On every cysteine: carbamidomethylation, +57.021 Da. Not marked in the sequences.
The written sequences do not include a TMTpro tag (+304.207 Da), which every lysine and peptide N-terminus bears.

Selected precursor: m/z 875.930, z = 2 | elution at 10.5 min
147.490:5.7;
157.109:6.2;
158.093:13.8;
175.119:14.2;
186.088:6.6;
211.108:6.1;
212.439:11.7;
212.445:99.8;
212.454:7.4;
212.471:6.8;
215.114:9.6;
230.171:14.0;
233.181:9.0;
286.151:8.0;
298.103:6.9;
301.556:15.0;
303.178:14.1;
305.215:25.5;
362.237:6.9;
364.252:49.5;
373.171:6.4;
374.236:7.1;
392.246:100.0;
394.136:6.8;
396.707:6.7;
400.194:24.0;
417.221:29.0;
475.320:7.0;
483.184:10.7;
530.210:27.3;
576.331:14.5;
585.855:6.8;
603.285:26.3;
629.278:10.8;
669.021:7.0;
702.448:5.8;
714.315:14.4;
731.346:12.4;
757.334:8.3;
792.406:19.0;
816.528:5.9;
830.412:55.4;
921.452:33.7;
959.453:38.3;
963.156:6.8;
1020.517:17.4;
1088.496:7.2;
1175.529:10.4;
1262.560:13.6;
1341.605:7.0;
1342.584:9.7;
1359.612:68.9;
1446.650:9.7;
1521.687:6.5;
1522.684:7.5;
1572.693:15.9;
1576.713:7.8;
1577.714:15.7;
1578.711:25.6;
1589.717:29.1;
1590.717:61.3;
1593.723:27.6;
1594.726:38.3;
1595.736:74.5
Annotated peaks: y1 +R at 175.119, y3 +AG at 303.178, y4 +N at 417.221, y6 +GE at 603.285, y7 +Q at 731.346, y8 +V at 830.412, y9 +E at 959.453, y10 +E at 1088.496, y11 +S at 1175.529, y12 +S at 1262.560, y13 +P at 1359.612, b1 +S at 392.246, b3 +PS at 576.331, b5 +SE at 792.406, b6 +E at 921.452, b7 +V at 1020.517, y1-18 at 157.109, y1-17 at 158.093, y2-17 at 215.114, y3-17 at 286.151, y4-17 at 400.194, y7-17 at 714.315, y13-18 at 1341.605, y13-17 at 1342.584, a1 at 364.252, QG internal at 186.088, PSSEE internal at 530.210, PSSEEV internal at 629.278, intact tag at 305.215
Match: SPSSEEVQGENAGR 0.99
Calculated monoisotopic mass: 1749.8454 Da; Cleavages seen: 11 of 13; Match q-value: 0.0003; Organism: Rattus norvegicus; Precursor neutral mass: 1749.845 Da; Order not fixed by the main ion series: G9-E10, A12-G13

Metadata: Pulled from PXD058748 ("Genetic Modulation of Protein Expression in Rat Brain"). The specimen is from Rattus norvegicus. Experimental condition: material: whole brain. The digest was prepared with trypsin. Instrument: Orbitrap Fusion, HCD.